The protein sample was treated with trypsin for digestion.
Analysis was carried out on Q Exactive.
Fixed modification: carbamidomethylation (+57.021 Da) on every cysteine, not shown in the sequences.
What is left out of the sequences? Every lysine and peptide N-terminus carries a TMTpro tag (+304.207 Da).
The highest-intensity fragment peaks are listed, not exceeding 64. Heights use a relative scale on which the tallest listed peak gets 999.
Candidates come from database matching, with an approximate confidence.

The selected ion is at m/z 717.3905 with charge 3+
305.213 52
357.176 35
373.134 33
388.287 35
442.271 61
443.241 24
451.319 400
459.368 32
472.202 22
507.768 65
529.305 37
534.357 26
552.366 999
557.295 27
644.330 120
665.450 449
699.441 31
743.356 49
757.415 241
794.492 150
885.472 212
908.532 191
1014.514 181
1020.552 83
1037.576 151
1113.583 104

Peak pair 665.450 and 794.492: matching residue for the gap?
Here the gap is 129.042, a match for glutamate (E) with its residue mass of 129.043.

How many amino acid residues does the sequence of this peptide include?
Its length is 13 residues.

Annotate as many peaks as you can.
451.32 -> y1, 552.37 -> y2, 665.45 -> y3, 794.49 -> y4, 908.53 -> y5, 1037.58 -> y6, 442.27 -> b1, 529.31 -> b2, 644.33 -> b3, 757.42 -> b4, 885.47 -> b5, 443.24 -> b5++, 1014.51 -> b6, 1113.58 -> b7, 557.30 -> b7++, 743.36 -> b10++, 534.36 -> y2-H2O, 1020.55 -> y6-NH3, 357.18 -> int(DLQ), 373.13 -> int(ENE), 472.20 -> int(EVEN), 305.21 -> intact tag

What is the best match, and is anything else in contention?
HSDLQEVENEITK
Estimated confidence: 0.99